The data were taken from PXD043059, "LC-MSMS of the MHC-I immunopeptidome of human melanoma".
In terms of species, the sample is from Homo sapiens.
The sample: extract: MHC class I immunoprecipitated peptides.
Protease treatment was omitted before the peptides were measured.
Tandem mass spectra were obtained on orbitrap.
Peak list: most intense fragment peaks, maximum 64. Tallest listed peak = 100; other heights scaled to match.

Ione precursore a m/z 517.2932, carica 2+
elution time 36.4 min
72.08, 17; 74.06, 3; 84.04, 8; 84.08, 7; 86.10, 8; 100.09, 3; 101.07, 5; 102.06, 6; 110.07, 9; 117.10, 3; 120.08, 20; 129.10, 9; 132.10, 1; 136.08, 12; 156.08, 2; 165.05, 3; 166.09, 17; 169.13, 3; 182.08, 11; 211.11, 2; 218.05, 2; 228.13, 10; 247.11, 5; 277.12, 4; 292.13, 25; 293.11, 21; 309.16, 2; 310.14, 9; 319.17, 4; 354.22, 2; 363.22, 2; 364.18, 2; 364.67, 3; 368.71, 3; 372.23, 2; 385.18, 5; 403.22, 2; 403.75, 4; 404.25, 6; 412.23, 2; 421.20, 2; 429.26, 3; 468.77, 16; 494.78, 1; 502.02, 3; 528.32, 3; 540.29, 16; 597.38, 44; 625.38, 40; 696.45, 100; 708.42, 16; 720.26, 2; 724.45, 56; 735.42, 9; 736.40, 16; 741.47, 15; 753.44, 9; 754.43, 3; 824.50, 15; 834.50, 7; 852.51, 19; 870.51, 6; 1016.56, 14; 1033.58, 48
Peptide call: RSKGPVVQY
Posterior probability: 0.99
Error: +0.2 ppm
Intensity explained: 58%
Bond coverage: 5 of 8
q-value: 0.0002
Protein: Histone-lysine N-methyltransferase SETDB1 (SETDB1, Q15047)
Organism: Homo sapiens
Neutral mass: 1032.572 Da
Order not shown by the fragments: R1-K3, P5-V6
Peak identities: 182.08 -> y1, 310.14 -> y2, 372.23 -> b3, 429.26 -> b4, 625.38 -> b6, 724.45 -> b7, 852.51 -> b8, 292.13 -> y2-H2O, 293.11 -> y2-NH3, 412.23 -> b4-NH3, 834.50 -> b8-H2O, 597.38 -> a6, 696.45 -> a7, 1033.58 -> precursor, 84.04 -> Q-NH3 immonium, 84.08 -> K-NH3 immonium, 101.07 -> Q immonium, 136.08 -> Y immonium